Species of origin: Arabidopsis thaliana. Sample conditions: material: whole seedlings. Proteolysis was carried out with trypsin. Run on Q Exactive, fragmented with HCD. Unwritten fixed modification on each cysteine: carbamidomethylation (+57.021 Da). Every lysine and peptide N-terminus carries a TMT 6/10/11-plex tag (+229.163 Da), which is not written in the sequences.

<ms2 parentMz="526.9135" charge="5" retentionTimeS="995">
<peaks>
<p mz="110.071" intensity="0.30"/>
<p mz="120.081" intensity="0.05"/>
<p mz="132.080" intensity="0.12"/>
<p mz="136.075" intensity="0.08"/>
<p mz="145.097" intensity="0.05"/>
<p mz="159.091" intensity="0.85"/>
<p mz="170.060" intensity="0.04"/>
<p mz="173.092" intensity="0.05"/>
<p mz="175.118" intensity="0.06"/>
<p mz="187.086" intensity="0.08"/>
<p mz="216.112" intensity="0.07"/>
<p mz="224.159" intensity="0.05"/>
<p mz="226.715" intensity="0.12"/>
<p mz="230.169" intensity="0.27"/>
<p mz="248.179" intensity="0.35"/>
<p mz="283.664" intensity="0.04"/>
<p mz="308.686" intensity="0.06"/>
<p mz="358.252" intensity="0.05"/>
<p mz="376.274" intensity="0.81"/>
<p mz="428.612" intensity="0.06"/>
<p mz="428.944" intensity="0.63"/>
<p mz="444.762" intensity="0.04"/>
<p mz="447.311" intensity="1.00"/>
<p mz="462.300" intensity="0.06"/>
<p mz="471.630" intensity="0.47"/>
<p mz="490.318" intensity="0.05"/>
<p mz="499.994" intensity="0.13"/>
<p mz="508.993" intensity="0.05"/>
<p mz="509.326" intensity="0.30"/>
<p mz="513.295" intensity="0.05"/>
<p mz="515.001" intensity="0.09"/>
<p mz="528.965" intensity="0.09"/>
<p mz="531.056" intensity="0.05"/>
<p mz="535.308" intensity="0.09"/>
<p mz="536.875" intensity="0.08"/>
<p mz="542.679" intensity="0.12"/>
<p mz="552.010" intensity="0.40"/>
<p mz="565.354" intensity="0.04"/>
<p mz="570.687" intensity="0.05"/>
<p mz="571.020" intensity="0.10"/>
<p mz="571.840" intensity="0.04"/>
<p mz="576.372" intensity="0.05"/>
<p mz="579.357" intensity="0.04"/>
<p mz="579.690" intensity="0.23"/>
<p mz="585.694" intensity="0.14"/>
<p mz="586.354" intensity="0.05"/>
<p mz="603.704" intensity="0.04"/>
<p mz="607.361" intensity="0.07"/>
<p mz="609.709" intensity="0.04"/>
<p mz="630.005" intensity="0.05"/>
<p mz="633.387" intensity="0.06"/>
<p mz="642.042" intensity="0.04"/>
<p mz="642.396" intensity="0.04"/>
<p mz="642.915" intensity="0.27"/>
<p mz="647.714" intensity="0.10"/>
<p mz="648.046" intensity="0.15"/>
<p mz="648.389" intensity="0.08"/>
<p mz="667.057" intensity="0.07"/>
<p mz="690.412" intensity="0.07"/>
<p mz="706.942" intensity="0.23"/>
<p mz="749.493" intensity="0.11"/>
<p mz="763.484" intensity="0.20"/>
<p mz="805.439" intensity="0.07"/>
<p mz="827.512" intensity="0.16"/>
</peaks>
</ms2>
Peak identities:
* 376.274 = y1 +K
* 447.311 = y2 +A
* 224.159 = y2^2
* 633.387 = y3 +W
* 690.412 = y4 +G
* 805.439 = y5 +D
* 536.875 = b3^2 +KKQ
* 358.252 = b3^3
* 642.915 = b5^2 +PD
* 428.944 = b5^3
* 706.942 = b6^2 +Q
* 471.630 = b6^3
* 763.484 = b7^2 +L
* 509.326 = b7^3
* 827.512 = b8^2 +Q
* 552.010 = b8^3
* 585.694 = b9^3 +T
* 647.714 = b11^3 +AD
* 308.686 = y3-NH3^2
* 145.097 = internal-TA-CO
* 173.092 = internal-TA
* 159.091 = Imm-W
* 230.169 = intact tag
* 648.046 = b11^3 iso1
* 648.389 = b11^3 iso2
First choice: KKQPDQLQTADGWAK
P(correct): 0.99
Mods: only the fixed ones
Formula: C107[13C]16H200N26[15N]4O32
Calculated mass: 2629.5363 Da
Precursor error: -2.0 ppm
Explained intensity: 67%
Backbone bonds with an ion: 11 of 14
Measured neutral mass: 2629.531 Da